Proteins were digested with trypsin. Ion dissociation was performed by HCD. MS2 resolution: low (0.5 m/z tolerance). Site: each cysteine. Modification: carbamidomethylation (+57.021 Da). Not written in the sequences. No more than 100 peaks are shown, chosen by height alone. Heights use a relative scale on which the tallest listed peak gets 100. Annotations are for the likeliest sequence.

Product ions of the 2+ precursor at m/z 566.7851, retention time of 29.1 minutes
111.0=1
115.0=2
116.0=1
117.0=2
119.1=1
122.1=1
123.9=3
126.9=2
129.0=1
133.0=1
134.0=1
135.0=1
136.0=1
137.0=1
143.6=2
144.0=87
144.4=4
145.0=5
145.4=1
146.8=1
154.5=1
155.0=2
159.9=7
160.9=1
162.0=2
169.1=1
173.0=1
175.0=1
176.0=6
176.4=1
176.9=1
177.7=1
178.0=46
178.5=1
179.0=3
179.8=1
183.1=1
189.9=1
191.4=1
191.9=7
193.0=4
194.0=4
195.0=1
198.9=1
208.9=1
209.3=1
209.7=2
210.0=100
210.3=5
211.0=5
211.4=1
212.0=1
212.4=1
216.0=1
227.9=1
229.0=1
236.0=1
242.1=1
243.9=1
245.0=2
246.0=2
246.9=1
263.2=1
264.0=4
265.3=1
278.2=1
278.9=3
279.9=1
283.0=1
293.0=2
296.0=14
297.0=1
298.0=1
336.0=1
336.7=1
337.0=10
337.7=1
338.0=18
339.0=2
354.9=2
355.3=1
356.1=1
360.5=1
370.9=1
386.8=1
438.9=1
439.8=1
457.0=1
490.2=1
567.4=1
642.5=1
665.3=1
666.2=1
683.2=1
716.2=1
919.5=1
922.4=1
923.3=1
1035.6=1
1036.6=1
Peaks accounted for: 338.0 y2; 194.0 b2-NH3
Top candidate: PLQEPETYR (prob. 50%); something unlisted (prob. 50%)
Observed mass: 1131.556 Da